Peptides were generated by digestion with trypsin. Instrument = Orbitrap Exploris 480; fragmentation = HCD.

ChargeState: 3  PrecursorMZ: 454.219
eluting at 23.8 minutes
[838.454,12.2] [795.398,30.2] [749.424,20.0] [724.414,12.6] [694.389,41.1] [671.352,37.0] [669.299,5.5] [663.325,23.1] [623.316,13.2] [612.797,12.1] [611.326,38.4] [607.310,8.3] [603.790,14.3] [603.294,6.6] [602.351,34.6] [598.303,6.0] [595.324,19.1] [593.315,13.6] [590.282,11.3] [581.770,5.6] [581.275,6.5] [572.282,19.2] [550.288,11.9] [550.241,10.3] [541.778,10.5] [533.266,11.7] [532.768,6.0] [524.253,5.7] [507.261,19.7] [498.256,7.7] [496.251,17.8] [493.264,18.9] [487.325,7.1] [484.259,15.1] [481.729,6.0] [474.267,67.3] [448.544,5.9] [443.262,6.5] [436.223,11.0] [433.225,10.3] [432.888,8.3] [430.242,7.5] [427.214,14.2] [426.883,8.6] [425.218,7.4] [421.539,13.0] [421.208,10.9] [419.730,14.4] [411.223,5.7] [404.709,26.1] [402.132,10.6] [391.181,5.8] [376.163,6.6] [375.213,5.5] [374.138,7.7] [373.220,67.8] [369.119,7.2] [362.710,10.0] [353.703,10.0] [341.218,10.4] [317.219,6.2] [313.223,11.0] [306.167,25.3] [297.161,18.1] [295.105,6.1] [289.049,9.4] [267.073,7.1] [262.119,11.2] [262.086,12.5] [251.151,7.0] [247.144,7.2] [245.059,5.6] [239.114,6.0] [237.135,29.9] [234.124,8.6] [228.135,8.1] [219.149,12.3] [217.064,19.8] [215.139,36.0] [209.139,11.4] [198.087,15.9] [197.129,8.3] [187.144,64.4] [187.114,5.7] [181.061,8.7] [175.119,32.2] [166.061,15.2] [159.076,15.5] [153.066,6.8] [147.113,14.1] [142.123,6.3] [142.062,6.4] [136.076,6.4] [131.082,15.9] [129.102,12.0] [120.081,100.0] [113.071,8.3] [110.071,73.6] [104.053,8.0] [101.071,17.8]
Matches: {"M[+15.9949]NNFNLHTPTR": "99%"}
Stretches of unproven order: P9-T10
Identified fragments:
m/z 120.081: Imm-F
m/z 110.071: Imm-H
m/z 373.220: y3
m/z 474.267: y4
m/z 611.326: y5
m/z 175.119: y1
m/z 306.167: y5++
m/z 493.264: y8++
m/z 297.161: y5-H2O++
m/z 198.087: b2-CH4SO
m/z 484.259: y8-H2O++
m/z 419.730: y7++
m/z 593.315: y5-H2O
m/z 724.414: y6
m/z 262.086: b2
m/z 838.454: y7
m/z 550.288: y9++
m/z 541.778: y9-NH3++
m/z 433.225: precursor-CH4SO+++ M+1
m/z 353.703: y6-H2O++
m/z 362.710: y6++
m/z 432.888: precursor-CH4SO+++
m/z 607.310: y10++
m/z 104.053: Imm-M
m/z 376.163: int. NNF
m/z 598.303: y10-H2O++
m/z 448.544: precursor-NH3+++
m/z 187.114: y3++
m/z 245.059: b2-NH3